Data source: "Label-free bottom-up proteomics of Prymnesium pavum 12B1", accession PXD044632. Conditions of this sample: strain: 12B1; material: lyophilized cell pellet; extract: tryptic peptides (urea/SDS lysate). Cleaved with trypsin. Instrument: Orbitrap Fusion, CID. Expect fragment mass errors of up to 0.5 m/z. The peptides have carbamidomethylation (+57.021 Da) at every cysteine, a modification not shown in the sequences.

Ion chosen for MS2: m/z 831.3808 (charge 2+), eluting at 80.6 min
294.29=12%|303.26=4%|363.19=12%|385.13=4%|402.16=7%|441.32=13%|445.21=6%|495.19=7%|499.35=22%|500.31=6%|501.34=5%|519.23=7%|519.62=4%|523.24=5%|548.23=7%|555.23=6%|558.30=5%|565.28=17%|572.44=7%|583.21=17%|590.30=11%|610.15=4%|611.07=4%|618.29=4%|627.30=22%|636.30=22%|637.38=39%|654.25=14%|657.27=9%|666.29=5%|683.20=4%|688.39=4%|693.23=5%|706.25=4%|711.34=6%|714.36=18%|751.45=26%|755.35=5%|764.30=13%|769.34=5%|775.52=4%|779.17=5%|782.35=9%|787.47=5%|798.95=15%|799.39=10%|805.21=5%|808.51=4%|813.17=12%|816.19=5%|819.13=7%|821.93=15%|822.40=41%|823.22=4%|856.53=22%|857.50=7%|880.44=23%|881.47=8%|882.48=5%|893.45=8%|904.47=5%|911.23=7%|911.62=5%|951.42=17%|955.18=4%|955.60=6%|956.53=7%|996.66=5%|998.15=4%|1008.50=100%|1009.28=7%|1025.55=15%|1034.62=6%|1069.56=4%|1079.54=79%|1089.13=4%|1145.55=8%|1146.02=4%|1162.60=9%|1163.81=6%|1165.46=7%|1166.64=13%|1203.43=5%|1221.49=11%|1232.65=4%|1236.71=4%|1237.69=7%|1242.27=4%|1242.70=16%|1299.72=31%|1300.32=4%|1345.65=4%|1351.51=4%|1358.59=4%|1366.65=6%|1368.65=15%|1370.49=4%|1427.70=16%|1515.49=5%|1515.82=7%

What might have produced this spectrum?
SM(ox)GAGYAGAENPVFFK, probability 99%

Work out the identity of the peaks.
y2+ at 294.29 | y3+ at 441.32 | y5+ at 637.38 | y6+ at 751.45 | y7+ at 880.44 | y8+ at 951.42 | y9+ at 1008.50 | y10+ at 1079.54 | y11+ at 1242.70 | y12+ at 1299.72 | y14+ at 1427.70 | y14++ at 714.36 | b4+ at 363.19 | b6+ at 583.21 | b7+ at 654.25 | b8+ at 711.34 | b9+ at 782.35 | b11+ at 1025.55 | b13+ at 1221.49 | b14+ at 1368.65 | b5-H2O+ at 402.16 | b6-H2O+ at 565.28 | b7-H2O+ at 636.30 | b8-H2O+ at 693.23 | b9-H2O+ at 764.30 | b10-H2O+ at 893.45 | b13-H2O+ at 1203.43 | b14-NH3+ at 1351.51 | a6+ at 555.23 | precursor-H2O++ at 822.40 | y7+ isotope at 881.47